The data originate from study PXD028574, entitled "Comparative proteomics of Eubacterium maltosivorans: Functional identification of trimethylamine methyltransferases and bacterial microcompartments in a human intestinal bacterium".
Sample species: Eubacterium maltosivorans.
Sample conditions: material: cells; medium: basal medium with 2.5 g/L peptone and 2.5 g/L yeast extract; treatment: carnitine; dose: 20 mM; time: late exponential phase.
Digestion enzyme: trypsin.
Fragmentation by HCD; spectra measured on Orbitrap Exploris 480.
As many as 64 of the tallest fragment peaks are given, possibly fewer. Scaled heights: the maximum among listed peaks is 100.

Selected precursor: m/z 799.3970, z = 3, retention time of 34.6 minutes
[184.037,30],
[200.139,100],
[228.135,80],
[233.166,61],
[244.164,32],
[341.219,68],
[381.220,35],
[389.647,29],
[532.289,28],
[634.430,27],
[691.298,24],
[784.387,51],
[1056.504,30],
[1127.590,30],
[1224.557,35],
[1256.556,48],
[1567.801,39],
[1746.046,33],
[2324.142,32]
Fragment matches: 244.164 y2, 381.220 y3, 1056.504 y9, 1256.556 y11, 784.387 y14++, 228.135 b2, 341.219 b3, 200.139 a2
Top candidate: NLIVTCANPTIEAANEMMVHPK (probable)
Calculated mass: 2395.1698 Da
Error: -0.3 ppm
Share of listed intensity explained: 55%
Cleavages seen: 7 of 21
Order taken from the database: N1-L2, V4-N8, P9-I11, E12-A13, A14-V19, P21-K22